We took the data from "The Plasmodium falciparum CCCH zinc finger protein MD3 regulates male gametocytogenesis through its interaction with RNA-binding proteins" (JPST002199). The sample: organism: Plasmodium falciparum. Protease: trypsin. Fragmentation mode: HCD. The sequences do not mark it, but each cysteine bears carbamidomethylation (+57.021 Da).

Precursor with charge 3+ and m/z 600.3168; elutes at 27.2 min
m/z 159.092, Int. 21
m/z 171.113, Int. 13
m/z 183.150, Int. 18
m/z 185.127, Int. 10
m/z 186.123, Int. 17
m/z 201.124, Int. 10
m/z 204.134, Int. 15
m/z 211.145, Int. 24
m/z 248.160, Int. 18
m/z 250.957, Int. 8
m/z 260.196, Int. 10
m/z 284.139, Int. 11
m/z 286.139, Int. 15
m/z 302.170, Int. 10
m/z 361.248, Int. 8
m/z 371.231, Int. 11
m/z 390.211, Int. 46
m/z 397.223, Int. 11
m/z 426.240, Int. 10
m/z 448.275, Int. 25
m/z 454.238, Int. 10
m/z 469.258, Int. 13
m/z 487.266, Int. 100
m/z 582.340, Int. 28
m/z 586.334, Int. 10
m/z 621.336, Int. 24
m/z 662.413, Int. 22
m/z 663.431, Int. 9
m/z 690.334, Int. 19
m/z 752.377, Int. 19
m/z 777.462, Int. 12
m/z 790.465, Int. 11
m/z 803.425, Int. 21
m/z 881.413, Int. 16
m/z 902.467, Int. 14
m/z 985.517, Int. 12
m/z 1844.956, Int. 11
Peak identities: 171.113 -> b_2 | 248.160 -> y_2 | 302.170 -> b_6-H2O²⁺ | 361.248 -> y_3 | 448.275 -> y_4 | 621.336 -> b_6 | 662.413 -> y_6 | 752.377 -> b_7 | 790.465 -> y_7 | 881.413 -> b_8
What it could be:
* VAIHEAMEQQTISITK, 0.99
Mods: none | Calculated monoisotopic mass: 1797.9295 Da | Precursor mass error: -0.5 ppm | Explained intensity: 25% | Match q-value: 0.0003 | Neutral mass: 1797.929 Da | Stretches of unproven order: V1-A2, I3-A6, T11-I12, T15-K16